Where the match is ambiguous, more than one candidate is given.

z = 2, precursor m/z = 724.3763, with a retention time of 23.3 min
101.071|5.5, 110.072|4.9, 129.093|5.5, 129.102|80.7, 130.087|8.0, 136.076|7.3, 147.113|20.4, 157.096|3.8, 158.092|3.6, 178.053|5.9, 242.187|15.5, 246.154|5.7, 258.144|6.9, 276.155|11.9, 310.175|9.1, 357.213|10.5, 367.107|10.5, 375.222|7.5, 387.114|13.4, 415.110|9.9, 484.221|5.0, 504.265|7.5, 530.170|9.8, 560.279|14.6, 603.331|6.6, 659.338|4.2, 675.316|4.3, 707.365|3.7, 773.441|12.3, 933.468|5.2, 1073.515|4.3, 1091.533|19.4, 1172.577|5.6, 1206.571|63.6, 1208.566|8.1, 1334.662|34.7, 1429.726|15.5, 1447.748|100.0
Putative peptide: LKDGTC[+57.0215]GLVEVEK
Certainty: weak, 50%
Other contenders: IKDGTC[+57.0215]GLVEVEK [weak, 50%]
These differ only by I and L, which have the same mass.
Observed mass: 1446.738 Da
Fragment matches for the first candidate: 147.113 [y1 +K], 276.155 [y2 +E], 375.222 [y3 +V], 504.265 [y4 +E], 603.331 [y5 +V], 773.441 [y7 +GL], 933.468 [y8 +C[+57.0215]], 1091.533 [y10 +GT], 1206.571 [y11 +D], 1334.662 [y12 +K], 242.187 [b2 +LK], 357.213 [b3 +D], 675.316 [b6 +GTC[+57.0215]], 1073.515 [b10], 1172.577 [b11 +V], 129.102 [y1-H2O], 130.087 [y1-NH3], 258.144 [y2-H2O], 1447.748 [p]

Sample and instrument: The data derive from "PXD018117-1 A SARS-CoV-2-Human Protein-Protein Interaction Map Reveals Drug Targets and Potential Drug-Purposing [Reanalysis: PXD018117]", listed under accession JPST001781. Peptides were produced with trypsin as the protease. Instrument | Q Exactive Plus.